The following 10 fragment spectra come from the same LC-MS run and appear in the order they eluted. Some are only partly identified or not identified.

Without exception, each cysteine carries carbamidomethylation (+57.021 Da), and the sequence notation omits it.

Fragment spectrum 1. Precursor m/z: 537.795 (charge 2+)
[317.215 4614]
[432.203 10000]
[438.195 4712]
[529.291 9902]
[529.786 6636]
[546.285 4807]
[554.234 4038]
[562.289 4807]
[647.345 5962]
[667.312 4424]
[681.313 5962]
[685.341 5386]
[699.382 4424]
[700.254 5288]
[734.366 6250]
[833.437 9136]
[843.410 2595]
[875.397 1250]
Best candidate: QIVSTNN[Deamidated]GLK
Confidence in the match: 0.95
Mods: deamidation on N7
Formula: C45H79N13O17
Calculated monoisotopic mass: 1073.5717 Da
Bond coverage: 5 of 9
Assignments: b5 (529.291); y8 (833.437); y7 (734.366); y6 (647.345); y5 (546.285); y3 (317.215)

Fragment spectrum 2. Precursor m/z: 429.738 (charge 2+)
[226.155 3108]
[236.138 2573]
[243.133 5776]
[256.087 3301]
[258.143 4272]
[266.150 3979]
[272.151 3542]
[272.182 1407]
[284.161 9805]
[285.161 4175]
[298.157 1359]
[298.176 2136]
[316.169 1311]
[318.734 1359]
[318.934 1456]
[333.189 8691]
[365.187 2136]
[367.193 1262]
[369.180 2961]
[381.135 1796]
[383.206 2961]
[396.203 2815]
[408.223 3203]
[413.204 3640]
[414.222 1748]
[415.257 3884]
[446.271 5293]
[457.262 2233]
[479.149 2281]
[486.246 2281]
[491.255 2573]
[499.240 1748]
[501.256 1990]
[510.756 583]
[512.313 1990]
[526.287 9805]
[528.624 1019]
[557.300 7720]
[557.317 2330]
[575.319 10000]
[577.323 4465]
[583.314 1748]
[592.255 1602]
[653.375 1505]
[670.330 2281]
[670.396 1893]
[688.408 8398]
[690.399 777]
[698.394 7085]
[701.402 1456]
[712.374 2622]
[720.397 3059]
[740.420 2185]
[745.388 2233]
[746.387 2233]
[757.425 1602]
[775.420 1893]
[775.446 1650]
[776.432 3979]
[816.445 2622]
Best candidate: T[Dehydrated]SLEIWK
Confidence in the match: 0.45
Other candidates: TS[Dehydrated]LEIWK (prob. 0.45)
Assignments, taking the likeliest candidate: y4 (575.319); b3 (284.161); b5 (526.287); y2 (333.189); y5 (688.408); y4-H2O (557.300); y3 (446.271); b3-H2O (266.150); b4 (413.204); b6 (712.374); y5-H2O (670.396); y6 (775.446); y6-H2O (757.425); y2-NH3 (316.169)

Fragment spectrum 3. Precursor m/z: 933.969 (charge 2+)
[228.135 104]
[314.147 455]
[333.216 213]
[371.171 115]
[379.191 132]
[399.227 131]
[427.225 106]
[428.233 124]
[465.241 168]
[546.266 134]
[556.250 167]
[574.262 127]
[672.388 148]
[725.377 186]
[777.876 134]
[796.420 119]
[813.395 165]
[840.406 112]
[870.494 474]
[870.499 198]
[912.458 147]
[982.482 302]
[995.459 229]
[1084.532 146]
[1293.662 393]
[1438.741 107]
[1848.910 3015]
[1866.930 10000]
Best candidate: QIATCPITGEAHLYHR
Confidence in the match: 0.90
Mods: only the fixed ones
Formula: C81H127N25O24S
Calculated monoisotopic mass: 1865.9207 Da
Bond coverage: 6 of 15
Assignments: precursor (1866.930); y11 (1293.662); y8 (982.482); y5 (725.377); b5-H2O (556.250); y14++ (813.395); a5 (546.266); y13++ (777.876); b5 (574.262); y6 (796.420)

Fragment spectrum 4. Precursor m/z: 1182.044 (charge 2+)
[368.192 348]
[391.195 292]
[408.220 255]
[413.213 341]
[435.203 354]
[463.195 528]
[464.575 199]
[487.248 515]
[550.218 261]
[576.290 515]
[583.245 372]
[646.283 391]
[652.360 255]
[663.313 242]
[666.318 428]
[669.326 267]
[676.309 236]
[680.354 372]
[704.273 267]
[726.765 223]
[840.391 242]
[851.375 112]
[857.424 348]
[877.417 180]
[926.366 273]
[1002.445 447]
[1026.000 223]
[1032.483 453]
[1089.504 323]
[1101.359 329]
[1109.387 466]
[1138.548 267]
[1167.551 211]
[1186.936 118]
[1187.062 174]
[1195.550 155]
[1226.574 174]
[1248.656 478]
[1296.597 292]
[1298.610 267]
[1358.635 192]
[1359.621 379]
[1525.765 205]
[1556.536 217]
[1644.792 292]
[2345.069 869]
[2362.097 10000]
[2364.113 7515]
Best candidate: NANYISGGVQ[Deamidated]YGANLSSGSNNFK
Confidence in the match: 0.65
Other candidates: none of these (prob. 0.35)
Assignments: b4 (463.195); y20++ (1032.483); y6 (666.318); b6-NH3 (646.283); y21++ (1089.504); y3-NH3 (391.195); b13 (1296.597); y11 (1138.548); y3 (408.220); b6 (663.313); y8 (840.391); y13 (1358.635); y12 (1195.550)

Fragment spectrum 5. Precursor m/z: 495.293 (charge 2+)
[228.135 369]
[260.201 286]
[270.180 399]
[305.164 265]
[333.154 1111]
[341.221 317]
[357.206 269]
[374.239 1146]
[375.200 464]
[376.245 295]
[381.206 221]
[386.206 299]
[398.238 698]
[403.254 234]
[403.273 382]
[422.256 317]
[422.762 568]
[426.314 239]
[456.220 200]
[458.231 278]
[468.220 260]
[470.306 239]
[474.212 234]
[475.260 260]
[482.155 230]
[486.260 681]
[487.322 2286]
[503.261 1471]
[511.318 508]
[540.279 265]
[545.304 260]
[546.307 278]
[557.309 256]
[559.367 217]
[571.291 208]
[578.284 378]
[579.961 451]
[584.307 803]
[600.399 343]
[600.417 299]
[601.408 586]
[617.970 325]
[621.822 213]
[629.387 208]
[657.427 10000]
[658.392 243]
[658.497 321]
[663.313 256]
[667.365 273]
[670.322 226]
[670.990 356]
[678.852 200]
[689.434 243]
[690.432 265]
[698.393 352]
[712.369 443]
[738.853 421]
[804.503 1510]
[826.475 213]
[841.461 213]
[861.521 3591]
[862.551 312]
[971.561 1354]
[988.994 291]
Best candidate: GAGFGLINIK
Confidence in the match: 0.99
Mods: none
Formula: C46H76N12O12
Calculated monoisotopic mass: 988.5706 Da
Bond coverage: 7 of 9
Assignments: y6 (657.427); y8 (861.521); y4 (487.322); y7 (804.503); b6 (503.261); y3 (374.239); b4 (333.154); internal-GLIN (398.238); internal-GFGL (375.200); b8-H2O (712.369); internal-IN (228.135); y5 (600.417); y2 (260.201); y4-NH3 (470.306)

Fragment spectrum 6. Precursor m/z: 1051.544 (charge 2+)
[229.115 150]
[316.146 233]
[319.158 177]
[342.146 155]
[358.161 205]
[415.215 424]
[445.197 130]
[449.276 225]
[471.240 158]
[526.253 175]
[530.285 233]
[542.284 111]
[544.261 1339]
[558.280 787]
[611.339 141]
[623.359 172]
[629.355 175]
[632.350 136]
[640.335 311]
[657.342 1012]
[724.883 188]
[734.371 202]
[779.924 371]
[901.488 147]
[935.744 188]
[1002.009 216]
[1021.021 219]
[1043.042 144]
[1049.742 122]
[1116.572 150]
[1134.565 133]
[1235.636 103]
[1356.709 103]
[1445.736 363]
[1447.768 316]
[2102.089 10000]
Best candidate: VSDLEIPLTTEGLADKTDGK
Confidence in the match: 0.90
Mods: none
Formula: C90H152N22O35
Calculated monoisotopic mass: 2101.0790 Da
Bond coverage: 8 of 19
Assignments: precursor (2102.089); b5 (544.261); b6 (657.342); b4 (415.215); y15++ (779.924); y14 (1445.736); y5-H2O (530.285); y19++ (1002.009); internal-DLE (358.161); y7 (734.371); y3 (319.158); b5-H2O (526.253); internal-DLEI (471.240); y11-H2O (1116.572); precursor-NH3++ (1043.042); y11 (1134.565); internal-PLTTE (542.284); y12 (1235.636)

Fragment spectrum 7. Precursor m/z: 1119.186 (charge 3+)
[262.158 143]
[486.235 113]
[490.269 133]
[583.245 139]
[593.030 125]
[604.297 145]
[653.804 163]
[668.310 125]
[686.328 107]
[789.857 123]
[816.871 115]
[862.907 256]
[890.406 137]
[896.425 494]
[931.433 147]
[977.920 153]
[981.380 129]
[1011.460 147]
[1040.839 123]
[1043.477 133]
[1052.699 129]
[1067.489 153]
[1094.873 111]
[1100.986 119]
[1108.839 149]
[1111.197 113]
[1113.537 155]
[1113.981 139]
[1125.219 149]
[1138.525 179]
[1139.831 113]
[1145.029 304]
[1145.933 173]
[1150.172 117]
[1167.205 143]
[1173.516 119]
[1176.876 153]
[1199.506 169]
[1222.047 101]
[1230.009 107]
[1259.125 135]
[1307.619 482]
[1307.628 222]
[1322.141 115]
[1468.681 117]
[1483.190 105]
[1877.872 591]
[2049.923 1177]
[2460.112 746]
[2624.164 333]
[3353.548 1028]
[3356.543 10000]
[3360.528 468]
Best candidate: LNYVNQN[Deamidated]YKDYSQFVGDPAAGNPNNFYGGK
Confidence in the match: 0.35
Other candidates: LNYVNQNYKDYSQ[Deamidated]FVGDPAAGNPNNFYGGK (prob. 0.25); LNYVN[Deamidated]QNYKDYSQFVGDPAAGNPNNFYGGK (prob. 0.15); LNYVNQ[Deamidated]NYKDYSQFVGDPAAGNPNNFYGGK (prob. 0.10); none of these (prob. 0.15)
Assignments, taking the likeliest candidate: b17 (2049.923); b22 (2460.112); b15 (1877.872); y8 (896.425); y24 (2624.164); b20++ (1145.029); y17++ (862.907); y11 (1138.525); y13++ (653.804); y10 (1067.489); b4 (490.269); y20-NH3++ (1043.477); y6-NH3 (668.310); b19-NH3++ (1100.986); y27++ (1483.190); b22-NH3++ (1222.047)

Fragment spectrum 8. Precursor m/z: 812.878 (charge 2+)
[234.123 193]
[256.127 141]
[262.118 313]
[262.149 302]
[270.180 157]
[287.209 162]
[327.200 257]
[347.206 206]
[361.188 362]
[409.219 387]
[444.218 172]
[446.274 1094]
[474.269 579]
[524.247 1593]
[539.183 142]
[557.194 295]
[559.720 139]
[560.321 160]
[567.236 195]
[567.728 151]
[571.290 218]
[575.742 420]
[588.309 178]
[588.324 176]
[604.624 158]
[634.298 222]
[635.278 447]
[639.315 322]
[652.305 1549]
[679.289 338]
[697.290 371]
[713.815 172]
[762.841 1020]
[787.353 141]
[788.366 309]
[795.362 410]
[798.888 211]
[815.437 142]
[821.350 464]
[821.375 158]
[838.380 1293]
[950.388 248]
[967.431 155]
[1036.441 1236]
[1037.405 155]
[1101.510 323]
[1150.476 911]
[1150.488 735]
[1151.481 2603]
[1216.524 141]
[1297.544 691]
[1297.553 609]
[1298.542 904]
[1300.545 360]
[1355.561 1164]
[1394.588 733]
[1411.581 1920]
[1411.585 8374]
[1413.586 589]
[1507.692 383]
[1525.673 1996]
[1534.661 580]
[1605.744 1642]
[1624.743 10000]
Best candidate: VLGGFN[Ammonia-loss]SEWQDFSR
Confidence in the match: 0.70
Other candidates: none of these (prob. 0.30)
Assignments: precursor (1624.743); y9 (1151.481); y13 (1525.673); y4 (524.247); y5 (652.305); y6 (838.380); y8-H2O (1036.441); y11 (1355.561); a5 (446.274); y10 (1298.542); y12-H2O (1394.588); b5 (474.269); y6-NH3 (821.350); y5-NH3 (635.278); y3 (409.219); b10 (1101.510); internal-GGF (262.118); y2 (262.149); b4 (327.200); y7-NH3 (950.388); y5-H2O (634.298); b6 (571.290); y9-H2O++ (567.236); b3 (270.180); y7 (967.431); y9-NH3++ (567.728); b8 (787.353); b11 (1216.524)

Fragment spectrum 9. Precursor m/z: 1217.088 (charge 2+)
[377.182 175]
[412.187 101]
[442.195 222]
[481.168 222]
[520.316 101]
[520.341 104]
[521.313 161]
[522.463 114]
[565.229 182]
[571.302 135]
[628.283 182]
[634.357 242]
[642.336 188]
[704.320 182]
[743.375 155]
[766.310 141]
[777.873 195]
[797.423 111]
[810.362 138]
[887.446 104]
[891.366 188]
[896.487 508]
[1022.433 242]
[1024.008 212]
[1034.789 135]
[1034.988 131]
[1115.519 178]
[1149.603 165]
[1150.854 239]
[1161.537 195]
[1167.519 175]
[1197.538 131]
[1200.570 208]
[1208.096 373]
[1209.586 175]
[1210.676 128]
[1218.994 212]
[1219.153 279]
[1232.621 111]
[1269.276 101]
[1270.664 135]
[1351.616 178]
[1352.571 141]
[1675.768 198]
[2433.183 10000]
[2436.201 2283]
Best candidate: LGSEAISTYEN[Deamidated]GQSVVYNPLYK
Confidence in the match: 0.65
Other candidates: LGSEAISTYENGQ[Deamidated]SVVYNPLYK (prob. 0.10); none of these (prob. 0.25)
Assignments, taking the likeliest candidate: precursor (2433.183); y7 (896.487); precursor-H2O++ (1208.096); y5 (634.357); y18++ (1024.008); b13 (1351.616); y6 (797.423); y4 (520.316)

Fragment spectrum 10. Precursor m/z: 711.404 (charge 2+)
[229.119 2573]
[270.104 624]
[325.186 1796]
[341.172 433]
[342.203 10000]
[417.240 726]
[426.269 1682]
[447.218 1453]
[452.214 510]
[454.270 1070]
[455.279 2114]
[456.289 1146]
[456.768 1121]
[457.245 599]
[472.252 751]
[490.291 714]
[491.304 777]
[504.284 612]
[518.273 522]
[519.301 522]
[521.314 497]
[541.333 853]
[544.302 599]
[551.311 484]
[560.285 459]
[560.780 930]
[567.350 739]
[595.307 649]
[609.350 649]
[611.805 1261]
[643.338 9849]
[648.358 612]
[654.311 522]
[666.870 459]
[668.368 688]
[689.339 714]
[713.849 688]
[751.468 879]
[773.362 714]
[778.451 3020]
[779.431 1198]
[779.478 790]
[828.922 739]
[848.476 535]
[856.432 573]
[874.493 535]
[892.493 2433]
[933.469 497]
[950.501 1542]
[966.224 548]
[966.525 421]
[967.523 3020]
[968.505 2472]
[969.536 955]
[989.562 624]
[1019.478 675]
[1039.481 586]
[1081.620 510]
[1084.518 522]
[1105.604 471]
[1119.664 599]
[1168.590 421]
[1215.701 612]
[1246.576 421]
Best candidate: DLLIPNIPVSGING
Confidence in the match: 0.80
Other candidates: none of these (prob. 0.20)
Assignments: b3 (342.203); y7 (643.338); y10 (967.523); b2 (229.119); b4 (455.279); internal-IPN (325.186); y10-NH3 (950.501); y5 (447.218); a7 (751.468); b7 (779.478); b12-NH3 (1215.701)

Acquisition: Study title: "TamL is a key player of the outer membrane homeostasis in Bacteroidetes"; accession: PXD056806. Sampled organism(s): Flavobacterium johnsoniae. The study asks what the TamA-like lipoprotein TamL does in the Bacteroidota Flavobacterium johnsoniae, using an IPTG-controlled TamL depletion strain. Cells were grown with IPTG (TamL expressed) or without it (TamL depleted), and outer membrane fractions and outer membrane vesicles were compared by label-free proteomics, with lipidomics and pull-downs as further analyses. Sample details: medium: CYE medium. The enzyme used for digestion was trypsin. Source instrument: timsTOF Pro.